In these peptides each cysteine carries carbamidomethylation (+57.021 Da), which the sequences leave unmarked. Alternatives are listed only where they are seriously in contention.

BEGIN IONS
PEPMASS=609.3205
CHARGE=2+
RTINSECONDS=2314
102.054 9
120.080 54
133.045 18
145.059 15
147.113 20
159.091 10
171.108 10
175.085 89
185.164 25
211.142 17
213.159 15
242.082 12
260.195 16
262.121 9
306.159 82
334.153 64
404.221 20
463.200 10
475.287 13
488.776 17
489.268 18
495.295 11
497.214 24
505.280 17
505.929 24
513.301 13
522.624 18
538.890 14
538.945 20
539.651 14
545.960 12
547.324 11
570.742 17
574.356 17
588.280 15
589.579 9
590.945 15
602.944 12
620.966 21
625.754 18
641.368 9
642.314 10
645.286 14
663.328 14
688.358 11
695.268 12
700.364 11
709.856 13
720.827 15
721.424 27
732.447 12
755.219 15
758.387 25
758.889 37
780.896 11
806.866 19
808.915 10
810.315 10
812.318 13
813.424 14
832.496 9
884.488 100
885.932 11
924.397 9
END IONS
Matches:
* FWYFVSQLK (0.99)
Formula: C63H84N12O13 | Intensity explained: 33% | Backbone bonds with an ion: 6 of 8 | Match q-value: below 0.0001 | Species: Homo sapiens | Stretches of unproven order: F1-W2, S6-Q7
Assignments:
* 120.080 = immonium F
* 147.113 = y_1
* 159.091 = immonium W
* 260.195 = y_2
* 306.159 = a_2
* 334.153 = b_2
* 475.287 = y_4
* 497.214 = b_3
* 574.356 = y_5
* 721.424 = y_6
* 884.488 = y_7

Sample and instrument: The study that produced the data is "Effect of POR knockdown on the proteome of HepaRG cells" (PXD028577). organism=Homo sapiens. The sample: strain: HepaRG; material: differentiated HepaRG cells; genotype: vector control. Enzyme: trypsin. Instrument | 6550 iFunnel Q-TOF LC/MS.